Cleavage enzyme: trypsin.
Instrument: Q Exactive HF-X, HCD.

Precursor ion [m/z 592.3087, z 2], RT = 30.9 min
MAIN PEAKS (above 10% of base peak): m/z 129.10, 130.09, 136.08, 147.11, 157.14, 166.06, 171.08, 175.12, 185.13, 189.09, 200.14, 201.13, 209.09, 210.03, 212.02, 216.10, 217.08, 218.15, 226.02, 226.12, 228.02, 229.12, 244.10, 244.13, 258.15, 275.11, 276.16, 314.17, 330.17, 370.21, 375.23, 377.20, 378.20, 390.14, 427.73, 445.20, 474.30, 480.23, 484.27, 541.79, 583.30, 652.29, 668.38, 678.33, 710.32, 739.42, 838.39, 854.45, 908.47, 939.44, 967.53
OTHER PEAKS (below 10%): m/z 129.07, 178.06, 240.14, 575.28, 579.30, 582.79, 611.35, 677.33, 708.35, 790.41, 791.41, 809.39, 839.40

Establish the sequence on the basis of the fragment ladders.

For the precursor at m/z 592.3087 in charge state 2+, the neutral mass is 1182.603 Da.

The y-ion series, read from the C-terminus, with a start of 19.018 (water plus a proton):
y1 147.11: +128.09 = K
y2 276.16: +129.05 = E
y3 375.23: +99.07 = V
y4 474.30: +99.07 = V
y5 611.35: +137.05 = H
y6 668.38: +57.03 = G
y7 739.42: +71.04 = A
y8 854.45: +115.03 = D
y9 967.53: +113.08 = L/I
The last y ion falls 216.08 short of MH+, which corresponds to a gap, perhaps C + L/I, or D + T, or E + S

b fragments, read from the N-terminus, starting with one proton (1.007):
b2 217.08: +216.07 = a gap, perhaps D + T, or E + S
b3 330.17: +113.09 = L/I
b4 445.20: +115.03 = D
b 710.32: +265.12 = a gap, perhaps H + Q
b 809.39: +99.07 = V
b 908.47: +99.08 = V
Interval from the last b ion to the full peptide (MH+ less H2O): 257.13 = a gap, perhaps A + W, or E + K, or R + T

Sequence with mass gaps: <gap 216.07>LDAGHVVEK. L = Leu or Ile.

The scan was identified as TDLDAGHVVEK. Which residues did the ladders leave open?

216.07: TD, 216.075 by calculation
Whole peptide: calculated 1182.588 Da, measured 1182.603.

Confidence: 99%
Ion assignments: 217.08 (b(2)), 129.10 (y(1)-H2O), 854.45 (y(8)), 147.11 (y(1)), 484.27 (y(9)^2), 739.42 (y(7)), 668.38 (y(6)), 967.53 (y(9)), 189.09 (a(2)), 130.09 (y(1)-NH3), 541.79 (y(10)^2), 258.15 (y(2)-H2O), 375.23 (y(3)), 583.30 (prec-H2O^2), 229.12 (internal DL), 276.16 (y(2)), 201.13 (internal DL-CO), 445.20 (b(4)), 244.10 (internal DAG), 370.21 (y(7)^2), 474.30 (y(4)), 330.17 (b(3)), 710.32 (b(7)), 427.73 (y(8)^2), 908.47 (b(9)), 129.07 (internal AG), 809.39 (b(8)), 611.35 (y(5))